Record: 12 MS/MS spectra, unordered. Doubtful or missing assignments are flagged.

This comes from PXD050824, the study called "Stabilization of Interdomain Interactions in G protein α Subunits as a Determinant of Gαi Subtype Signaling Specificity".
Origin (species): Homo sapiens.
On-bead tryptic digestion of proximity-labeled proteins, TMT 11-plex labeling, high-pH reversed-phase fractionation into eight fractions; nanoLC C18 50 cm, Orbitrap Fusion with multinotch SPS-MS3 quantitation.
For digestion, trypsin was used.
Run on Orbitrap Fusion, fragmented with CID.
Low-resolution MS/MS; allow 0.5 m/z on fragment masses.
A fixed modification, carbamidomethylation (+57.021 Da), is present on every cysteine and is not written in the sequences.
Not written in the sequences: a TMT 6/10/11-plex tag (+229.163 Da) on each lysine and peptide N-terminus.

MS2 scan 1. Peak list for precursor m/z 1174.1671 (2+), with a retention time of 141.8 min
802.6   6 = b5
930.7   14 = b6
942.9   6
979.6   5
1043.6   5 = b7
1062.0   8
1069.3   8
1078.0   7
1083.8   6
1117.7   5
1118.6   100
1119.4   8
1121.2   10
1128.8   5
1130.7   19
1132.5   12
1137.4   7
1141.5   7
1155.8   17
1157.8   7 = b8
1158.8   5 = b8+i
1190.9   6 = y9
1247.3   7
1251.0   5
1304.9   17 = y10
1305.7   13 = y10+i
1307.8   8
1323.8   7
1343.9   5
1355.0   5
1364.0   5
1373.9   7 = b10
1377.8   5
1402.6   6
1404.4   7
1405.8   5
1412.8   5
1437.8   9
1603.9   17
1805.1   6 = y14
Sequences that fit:
#1 EALMQQLNSESLTALLK	90%
Modified residues: only the fixed ones; Chemical formula: C97[13C]8H181N23[15N]2O32S; Calculated monoisotopic mass: 2346.3234 Da; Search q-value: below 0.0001; Source protein: Peroxisomal biogenesis factor 3 (PEX3, P56589); Protein's organism: Homo sapiens

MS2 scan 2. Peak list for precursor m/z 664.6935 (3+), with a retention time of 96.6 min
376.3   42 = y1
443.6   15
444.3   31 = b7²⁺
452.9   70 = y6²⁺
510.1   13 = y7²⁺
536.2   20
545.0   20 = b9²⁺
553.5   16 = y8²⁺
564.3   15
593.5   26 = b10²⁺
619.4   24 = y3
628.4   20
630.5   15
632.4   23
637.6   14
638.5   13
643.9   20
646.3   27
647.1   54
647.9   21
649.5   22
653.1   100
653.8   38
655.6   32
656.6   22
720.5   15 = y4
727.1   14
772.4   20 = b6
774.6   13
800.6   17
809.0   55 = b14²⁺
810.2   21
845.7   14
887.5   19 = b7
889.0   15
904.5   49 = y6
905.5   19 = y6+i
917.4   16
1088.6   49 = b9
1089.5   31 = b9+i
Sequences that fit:
#1 ASLASLDSNPSTNEK	99%
Modified residues: only the fixed ones; Chemical formula: C78[13C]8H144N20[15N]2O31; Calculated monoisotopic mass: 1991.0577 Da; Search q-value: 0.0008; Source protein: Dedicator of cytokinesis protein 10 (DOCK10, Q96BY6); Protein's organism: Homo sapiens

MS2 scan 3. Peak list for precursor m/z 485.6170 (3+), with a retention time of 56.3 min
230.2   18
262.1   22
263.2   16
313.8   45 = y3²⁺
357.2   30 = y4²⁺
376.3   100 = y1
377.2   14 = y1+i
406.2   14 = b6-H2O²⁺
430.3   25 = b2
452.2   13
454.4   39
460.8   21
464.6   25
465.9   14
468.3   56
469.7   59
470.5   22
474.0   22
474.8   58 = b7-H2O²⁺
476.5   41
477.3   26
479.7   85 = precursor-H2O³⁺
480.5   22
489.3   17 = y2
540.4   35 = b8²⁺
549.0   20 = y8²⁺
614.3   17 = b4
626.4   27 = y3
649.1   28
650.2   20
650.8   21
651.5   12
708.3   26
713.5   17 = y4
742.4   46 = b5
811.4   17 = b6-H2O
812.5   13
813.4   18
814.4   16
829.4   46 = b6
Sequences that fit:
#1 EAPSQSHLK	99%
Modified residues: only the fixed ones; Chemical formula: C58[13C]8H109N15[15N]2O19; Calculated monoisotopic mass: 1453.8295 Da; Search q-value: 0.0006; Source protein: PH and SEC7 domain-containing protein 3 (PSD3, Q9NYI0); Protein's organism: Homo sapiens

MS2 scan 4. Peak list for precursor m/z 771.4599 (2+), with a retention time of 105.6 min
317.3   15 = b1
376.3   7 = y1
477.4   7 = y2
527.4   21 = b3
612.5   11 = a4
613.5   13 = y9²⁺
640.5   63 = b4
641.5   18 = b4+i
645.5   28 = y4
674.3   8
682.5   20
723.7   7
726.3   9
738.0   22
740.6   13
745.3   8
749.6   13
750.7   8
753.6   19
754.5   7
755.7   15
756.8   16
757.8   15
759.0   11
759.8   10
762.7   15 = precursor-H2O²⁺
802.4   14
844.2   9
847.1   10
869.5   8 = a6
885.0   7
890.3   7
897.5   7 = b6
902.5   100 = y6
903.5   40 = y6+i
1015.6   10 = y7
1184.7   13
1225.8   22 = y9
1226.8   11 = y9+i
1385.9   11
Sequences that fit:
#1 SPLLPCPATK	99%
Modified residues: only the fixed ones; Chemical formula: C64[13C]8H122N14[15N]2O18S; Calculated monoisotopic mass: 1540.9053 Da; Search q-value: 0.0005; Source protein: Zinc finger protein 106 (ZNF106, Q9H2Y7); Protein's organism: Homo sapiens

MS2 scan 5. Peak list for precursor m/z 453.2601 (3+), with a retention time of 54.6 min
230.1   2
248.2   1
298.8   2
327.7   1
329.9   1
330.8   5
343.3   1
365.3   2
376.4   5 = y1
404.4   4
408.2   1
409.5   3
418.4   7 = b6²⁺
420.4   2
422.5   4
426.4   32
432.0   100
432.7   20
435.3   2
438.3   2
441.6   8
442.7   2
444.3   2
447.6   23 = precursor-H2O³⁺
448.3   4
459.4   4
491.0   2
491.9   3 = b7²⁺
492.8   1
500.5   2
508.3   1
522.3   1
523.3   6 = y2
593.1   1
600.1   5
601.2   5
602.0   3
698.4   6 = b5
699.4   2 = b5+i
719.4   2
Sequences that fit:
#1 LPSGNHM(+15.99)K	98%
Modified residues: oxidation on M7; Chemical formula: C53[13C]8H102N14[15N]2O16S; Calculated monoisotopic mass: 1356.7590 Da; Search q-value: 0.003; Source protein: Cell surface glycoprotein MUC18 (MCAM, P43121); Protein's organism: Homo sapiens

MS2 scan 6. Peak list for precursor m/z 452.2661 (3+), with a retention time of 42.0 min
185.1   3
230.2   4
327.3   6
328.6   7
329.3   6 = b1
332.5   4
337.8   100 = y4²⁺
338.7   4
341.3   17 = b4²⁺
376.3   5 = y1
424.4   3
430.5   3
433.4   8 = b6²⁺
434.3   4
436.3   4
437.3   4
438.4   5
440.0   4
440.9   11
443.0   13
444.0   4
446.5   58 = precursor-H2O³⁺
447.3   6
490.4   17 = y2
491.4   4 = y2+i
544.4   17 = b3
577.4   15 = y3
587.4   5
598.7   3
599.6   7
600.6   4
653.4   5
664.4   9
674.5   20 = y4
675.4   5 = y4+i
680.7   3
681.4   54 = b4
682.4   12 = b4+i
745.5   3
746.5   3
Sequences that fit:
#1 VTNHPSNK	99%
Modified residues: only the fixed ones; Chemical formula: C53[13C]8H101N15[15N]2O17; Calculated monoisotopic mass: 1353.7770 Da; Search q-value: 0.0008; Source protein: Methyl-CpG-binding domain protein 2 (MBD2, Q9UBB5); Protein's organism: Homo sapiens

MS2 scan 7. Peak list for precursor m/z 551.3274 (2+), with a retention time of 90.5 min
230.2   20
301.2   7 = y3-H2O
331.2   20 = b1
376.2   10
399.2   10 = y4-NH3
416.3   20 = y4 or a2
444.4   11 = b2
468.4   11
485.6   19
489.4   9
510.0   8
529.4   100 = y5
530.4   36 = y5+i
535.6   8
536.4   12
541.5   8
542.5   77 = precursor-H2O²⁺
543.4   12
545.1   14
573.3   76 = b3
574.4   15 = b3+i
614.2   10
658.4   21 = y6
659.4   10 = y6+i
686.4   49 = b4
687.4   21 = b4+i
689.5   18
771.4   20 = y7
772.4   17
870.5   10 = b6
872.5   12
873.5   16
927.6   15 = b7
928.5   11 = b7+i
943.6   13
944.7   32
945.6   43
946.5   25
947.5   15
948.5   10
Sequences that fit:
#1 TIELPSGR	99%
Modified residues: only the fixed ones; Chemical formula: C45[13C]4H85N12[15N]O15; Calculated monoisotopic mass: 1100.6393 Da; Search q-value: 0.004; Source protein: Zinc finger protein 185 (ZNF185, O15231); Protein's organism: Homo sapiens

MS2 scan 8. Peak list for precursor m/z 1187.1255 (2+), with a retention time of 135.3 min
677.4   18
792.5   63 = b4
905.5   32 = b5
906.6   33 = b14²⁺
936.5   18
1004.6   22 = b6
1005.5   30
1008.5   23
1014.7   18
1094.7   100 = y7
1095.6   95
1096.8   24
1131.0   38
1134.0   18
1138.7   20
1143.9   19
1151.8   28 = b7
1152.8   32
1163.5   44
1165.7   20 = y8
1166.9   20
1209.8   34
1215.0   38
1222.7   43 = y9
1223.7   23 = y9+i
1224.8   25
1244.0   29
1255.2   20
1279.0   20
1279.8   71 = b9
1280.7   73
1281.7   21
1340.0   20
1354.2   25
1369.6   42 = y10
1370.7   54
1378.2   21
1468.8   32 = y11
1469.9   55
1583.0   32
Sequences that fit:
#1 DFHYIVFGAPGTYNWK	99%
Modified residues: only the fixed ones; Chemical formula: C110[13C]8H163N23[15N]2O27; Calculated monoisotopic mass: 2372.2359 Da; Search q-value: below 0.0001; Source protein: Integrin alpha-6 (ITGA6, P23229); Protein's organism: Homo sapiens

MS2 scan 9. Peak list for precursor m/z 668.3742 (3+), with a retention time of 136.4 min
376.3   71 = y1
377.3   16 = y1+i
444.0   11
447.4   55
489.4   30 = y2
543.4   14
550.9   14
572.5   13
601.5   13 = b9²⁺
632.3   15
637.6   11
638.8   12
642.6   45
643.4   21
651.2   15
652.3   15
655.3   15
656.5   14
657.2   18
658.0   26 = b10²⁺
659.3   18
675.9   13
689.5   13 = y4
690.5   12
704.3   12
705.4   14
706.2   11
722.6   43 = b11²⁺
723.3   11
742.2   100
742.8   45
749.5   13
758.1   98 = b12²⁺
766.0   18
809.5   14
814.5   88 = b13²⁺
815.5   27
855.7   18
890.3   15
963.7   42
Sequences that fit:
#1 DTQAQLAEDIEALK	60%

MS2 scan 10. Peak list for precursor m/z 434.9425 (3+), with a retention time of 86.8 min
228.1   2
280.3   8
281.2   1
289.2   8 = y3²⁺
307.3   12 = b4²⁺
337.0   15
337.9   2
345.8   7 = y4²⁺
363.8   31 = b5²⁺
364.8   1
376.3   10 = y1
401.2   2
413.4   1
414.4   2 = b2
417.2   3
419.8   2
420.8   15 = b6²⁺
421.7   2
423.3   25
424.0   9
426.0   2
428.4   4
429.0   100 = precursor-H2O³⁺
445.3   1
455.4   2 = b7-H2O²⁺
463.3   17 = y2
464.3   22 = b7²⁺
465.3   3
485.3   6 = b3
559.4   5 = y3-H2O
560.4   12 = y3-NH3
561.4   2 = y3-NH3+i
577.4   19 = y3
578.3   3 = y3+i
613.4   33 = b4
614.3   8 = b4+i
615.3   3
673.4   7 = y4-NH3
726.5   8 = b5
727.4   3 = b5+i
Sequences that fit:
#1 AIAQLNSK	99%
Modified residues: only the fixed ones; Chemical formula: C52[13C]8H105N13[15N]2O16; Calculated monoisotopic mass: 1301.8073 Da; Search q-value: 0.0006; Source protein: Neprilysin (MME, P08473); Protein's organism: Homo sapiens

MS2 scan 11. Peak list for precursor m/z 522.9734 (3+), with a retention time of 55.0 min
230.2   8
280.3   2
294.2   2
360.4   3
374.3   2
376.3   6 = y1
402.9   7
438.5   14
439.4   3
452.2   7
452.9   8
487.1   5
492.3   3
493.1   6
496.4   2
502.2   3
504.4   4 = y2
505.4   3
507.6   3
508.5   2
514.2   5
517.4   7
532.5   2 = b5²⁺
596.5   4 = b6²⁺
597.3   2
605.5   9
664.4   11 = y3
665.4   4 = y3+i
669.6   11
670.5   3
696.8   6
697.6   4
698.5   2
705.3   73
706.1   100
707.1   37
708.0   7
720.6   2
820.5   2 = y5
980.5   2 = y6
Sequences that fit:
#1 KCGVCQK	90%
Modified residues: only the fixed ones; Chemical formula: C58[13C]12H122N15[15N]3O17S2; Calculated monoisotopic mass: 1565.8990 Da; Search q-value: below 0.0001; Source protein: Cysteine and glycine-rich protein 1 (CSRP1, P21291); Protein's organism: Homo sapiens

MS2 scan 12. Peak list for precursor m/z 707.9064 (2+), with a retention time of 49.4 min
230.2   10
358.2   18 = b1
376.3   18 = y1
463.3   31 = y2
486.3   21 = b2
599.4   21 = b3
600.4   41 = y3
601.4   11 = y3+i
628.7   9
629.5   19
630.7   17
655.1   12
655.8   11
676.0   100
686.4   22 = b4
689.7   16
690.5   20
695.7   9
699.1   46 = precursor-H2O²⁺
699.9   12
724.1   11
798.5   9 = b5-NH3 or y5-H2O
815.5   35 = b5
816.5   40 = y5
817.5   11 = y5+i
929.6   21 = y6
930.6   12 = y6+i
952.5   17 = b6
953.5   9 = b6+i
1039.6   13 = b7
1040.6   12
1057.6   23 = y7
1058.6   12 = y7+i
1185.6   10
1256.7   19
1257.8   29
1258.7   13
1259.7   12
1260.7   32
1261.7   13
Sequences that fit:
#1 QQLSEHSK	99%
Modified residues: only the fixed ones; Chemical formula: C55[13C]8H105N15[15N]2O19; Calculated monoisotopic mass: 1413.7982 Da; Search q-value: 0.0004; Source protein: Tight junction protein 2 (TJP2, Q9UDY2); Protein's organism: Homo sapiens